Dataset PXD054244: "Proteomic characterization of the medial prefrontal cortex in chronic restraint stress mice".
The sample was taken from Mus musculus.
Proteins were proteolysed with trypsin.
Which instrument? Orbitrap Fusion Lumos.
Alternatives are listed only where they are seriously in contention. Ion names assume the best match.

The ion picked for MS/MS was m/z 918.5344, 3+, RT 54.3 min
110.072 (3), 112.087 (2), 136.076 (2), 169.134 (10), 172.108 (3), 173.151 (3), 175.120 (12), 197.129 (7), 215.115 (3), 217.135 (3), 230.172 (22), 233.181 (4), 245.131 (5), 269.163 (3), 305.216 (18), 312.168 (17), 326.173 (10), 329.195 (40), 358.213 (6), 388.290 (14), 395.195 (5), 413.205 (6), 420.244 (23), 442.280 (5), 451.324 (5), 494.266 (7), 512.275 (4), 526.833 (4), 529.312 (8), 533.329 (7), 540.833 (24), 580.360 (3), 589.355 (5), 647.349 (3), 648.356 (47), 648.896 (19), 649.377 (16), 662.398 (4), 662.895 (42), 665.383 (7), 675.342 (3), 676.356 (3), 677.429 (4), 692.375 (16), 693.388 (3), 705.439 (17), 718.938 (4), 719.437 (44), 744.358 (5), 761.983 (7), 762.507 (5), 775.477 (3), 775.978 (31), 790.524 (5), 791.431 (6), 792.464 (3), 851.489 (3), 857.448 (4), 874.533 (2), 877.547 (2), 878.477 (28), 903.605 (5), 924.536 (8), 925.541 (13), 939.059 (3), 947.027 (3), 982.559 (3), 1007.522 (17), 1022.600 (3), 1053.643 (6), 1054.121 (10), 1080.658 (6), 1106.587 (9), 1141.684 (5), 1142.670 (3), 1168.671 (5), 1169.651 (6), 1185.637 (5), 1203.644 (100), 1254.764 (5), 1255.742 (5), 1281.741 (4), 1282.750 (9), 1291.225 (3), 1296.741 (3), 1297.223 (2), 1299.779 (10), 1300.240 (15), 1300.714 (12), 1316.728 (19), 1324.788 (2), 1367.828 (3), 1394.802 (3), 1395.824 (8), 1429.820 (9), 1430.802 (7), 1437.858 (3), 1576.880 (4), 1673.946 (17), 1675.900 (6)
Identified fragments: 175.120 y1+ +R; 329.195 y3+ +PG; 442.280 y4+ +I; 529.312 y5+ +S; 692.375 y6+ +Y; 878.477 y8+ +SV; 1007.522 y9+ +E; 1106.587 y10+ +V; 1203.644 y11+ +P; 1316.728 y12+ +L; 1429.820 y13+ +L; 1576.880 y14+ +F; 1673.946 y15+ +P; 420.244 b1+ +(+304.21)-D; 533.329 b2+ +L; 648.356 b3+ +D; 1080.658 b4+ +K(+304.21); 540.833 b4++; 589.355 b5++ +P; 1324.788 b6+ +F; 662.895 b6++; 1437.858 b7+ +L; 719.437 b7++; 775.978 b8++ +L; 215.115 y2-NH3+; 312.168 y3-NH3+; 675.342 y6-NH3+; 1185.637 y11-H2O+; 580.360 b5-H2O++; 1022.600 b13-H2O++; 169.134 internal PV-CO; 197.129 internal PV; 217.135 internal PF-CO; 245.131 internal PF; 326.173 internal PVE; 358.213 internal PFL; 413.205 internal PVES; 512.275 internal PVESV; 677.429 internal K(+304.21)PF; 792.464 internal DK(+304.21)PF; 112.087 imm(R-NH3); 136.076 imm(Y); 305.216 whole tag
Peptide candidates:
#1 (+304.21)-DLDK(+304.21)PFLLPVESVYSIPGR [0.99]
Formula: C116[13C]14H207N25[15N]4O35
Calculated mass: 2752.5660 Da
Mass error: +5.6 ppm
Share of listed intensity explained: 64%
Bond coverage: 16 of 18
Protein: Elongation factor Tu, mitochondrial (Tufm, Q8BFR5)
Position in protein: 253-271
Taxon: Mus musculus